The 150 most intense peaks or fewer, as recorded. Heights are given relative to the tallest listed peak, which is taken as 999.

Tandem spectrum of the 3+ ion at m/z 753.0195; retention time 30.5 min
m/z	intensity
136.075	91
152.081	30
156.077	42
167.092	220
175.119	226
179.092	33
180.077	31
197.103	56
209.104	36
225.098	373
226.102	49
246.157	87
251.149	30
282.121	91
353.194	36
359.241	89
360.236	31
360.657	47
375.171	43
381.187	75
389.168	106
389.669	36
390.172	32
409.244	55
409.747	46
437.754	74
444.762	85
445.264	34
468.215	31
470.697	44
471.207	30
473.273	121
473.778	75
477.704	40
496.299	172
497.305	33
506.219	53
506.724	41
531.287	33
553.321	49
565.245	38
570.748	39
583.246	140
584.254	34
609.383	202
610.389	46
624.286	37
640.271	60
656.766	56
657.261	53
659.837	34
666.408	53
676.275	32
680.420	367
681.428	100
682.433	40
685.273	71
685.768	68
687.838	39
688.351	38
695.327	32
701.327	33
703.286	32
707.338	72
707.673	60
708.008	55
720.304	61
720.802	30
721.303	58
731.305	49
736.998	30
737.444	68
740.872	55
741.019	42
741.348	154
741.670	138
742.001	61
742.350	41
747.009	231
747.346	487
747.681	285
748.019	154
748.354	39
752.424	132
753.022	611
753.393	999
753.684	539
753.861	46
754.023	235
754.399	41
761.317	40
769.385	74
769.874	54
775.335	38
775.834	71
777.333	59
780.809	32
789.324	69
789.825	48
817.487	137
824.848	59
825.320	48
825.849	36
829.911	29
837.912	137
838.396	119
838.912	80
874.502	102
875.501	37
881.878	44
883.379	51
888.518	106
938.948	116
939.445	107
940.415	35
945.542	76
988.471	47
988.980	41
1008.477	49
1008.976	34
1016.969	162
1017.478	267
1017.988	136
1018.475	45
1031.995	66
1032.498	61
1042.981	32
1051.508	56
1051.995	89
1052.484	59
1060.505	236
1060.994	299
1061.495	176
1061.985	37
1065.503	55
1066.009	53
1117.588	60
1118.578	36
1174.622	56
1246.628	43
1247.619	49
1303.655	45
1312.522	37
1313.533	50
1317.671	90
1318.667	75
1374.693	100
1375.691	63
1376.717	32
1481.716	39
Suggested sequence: HSGVSDH[Carbamidomethyl]YAENDAHALHLAR, probability 0.30; alternatively HSGVSDHYAENDAH[Carbamidomethyl]ALHLAR, probability 0.20; alternatively HSGVSDHYAE[Carbamidomethyl]NDAHALHLAR, probability 0.20; alternatively other, probability 0.30
Precursor neutral mass: 2256.037 Da
Fragment annotation, taking the likeliest candidate: y(1) = 175.119 | y(2) = 246.157 | y(3) = 359.241 | y(4) = 496.299 | y(5) = 609.383 | y(6) = 680.420 | y(7) = 817.487 | y(7)++ = 409.244 | y(8) = 888.518 | y(8)++ = 444.762 | y(10) = 1117.588 | y(11) = 1246.628 | y(12) = 1317.671 | y(13)++ = 740.872 | y(14)++ = 837.912 | y(16)++ = 938.948 | y(17)++ = 988.471 | y(19)++ = 1060.505 | y(19)+++ = 707.338 | b(2) = 225.098 | b(3) = 282.121 | b(4) = 381.187 | b(5) = 468.215 | b(6) = 583.246 | b(7) = 777.333 | b(7)++ = 389.168 | b(8)++ = 470.697 | b(9)++ = 506.219 | b(10)++ = 570.748 | b(12)++ = 685.273 | b(14)++ = 789.324 | b(15)++ = 824.848 | y(18)-NH3++ = 1008.477 | y(19)-H2O++ = 1051.508 | y(19)-NH3++ = 1051.995 | b(6)-H2O = 565.245 | b(12)-H2O++ = 676.275 | b(14)-NH3++ = 780.809 | a(2) = 197.103 | a(4) = 353.194 | precursor-H2O+++ = 747.009 | precursor-NH3+++ = 747.346 | precursor+++ = 753.022 | int. AH = 209.104 | int. LH = 251.149 | Y immonium = 136.075 | b(2) M+1 = 226.102 | b(7)++ M+1 = 389.669 | b(7)++ M+2 = 390.172 | y(7)++ M+1 = 409.747 | y(8)++ M+1 = 445.264 | y(4) M+1 = 497.305 | b(9)++ M+1 = 506.724 | b(6) M+1 = 584.254 | y(5) M+1 = 610.389 | y(6) M+1 = 681.428 | y(6) M+2 = 682.433 | y(19)+++ M+1 = 707.673 | y(19)+++ M+2 = 708.008 | precursor-NH3+++ M+1 = 747.681 | precursor-NH3+++ M+2 = 748.019 | precursor-NH3+++ M+3 = 748.354 | b(14)++ M+1 = 789.825 | y(16)++ M+1 = 939.445 | y(17)++ M+1 = 988.980 | y(18)-NH3++ M+1 = 1008.976 | y(12) M+1 = 1318.667

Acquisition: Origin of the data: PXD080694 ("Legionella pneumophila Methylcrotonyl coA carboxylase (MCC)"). Organisms in this study: Legionella pneumophila subsp. pneumophila and Legionella pneumophila subsp. pneumophila str. Philadelphia 1. Recorded for this sample: strain: Philadelphia 1 (ATCC 33152); extract: StrepXT affinity purification, SDS-PAGE gel band. Proteolysis: trypsin. Instrument = Orbitrap Exploris 240.